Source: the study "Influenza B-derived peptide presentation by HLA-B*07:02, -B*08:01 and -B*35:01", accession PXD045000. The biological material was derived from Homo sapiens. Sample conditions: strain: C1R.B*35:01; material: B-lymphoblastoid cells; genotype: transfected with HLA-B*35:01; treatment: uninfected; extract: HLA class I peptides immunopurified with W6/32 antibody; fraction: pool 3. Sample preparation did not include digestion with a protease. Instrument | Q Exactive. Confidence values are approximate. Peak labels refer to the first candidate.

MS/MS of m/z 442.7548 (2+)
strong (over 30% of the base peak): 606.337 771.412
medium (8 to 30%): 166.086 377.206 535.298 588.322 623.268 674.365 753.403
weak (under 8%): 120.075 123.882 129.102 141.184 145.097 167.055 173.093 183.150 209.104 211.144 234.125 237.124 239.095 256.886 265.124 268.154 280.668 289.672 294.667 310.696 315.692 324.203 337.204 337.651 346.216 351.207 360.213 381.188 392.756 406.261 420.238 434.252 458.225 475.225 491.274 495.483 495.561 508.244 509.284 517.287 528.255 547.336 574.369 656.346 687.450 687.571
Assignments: 166.086 (y1); 237.124 (y2); 475.225 (y4); 674.365 (y6); 771.412 (y7); 211.144 (b2); 547.336 (b5); 360.213 (b7++); 528.255 (y5-H2O); 656.346 (y6-H2O); 753.403 (y7-H2O); 377.206 (y7-H2O++); 315.692 (b6-H2O++); 351.207 (b7-H2O++); 183.150 (a2); 145.097 (int(TA-CO)); 173.093 (int(TA)); 209.104 (int(AH)); 381.188 (int(AHTA)); 434.252 (int(PKAH)); 535.298 (int(PKAHT)); 606.337 (int(PKAHTA))
Call: LPKAHTAF
ID confidence: 99%
Mods: none; Molecular formula: C42H65N11O10; Monoisotopic mass: 883.4916 Da; Error: +3.9 ppm; Intensity explained: 64%; Taxon: Homo sapiens; Measured neutral mass: 883.495 Da; Residues the ladder does not order: K3-A4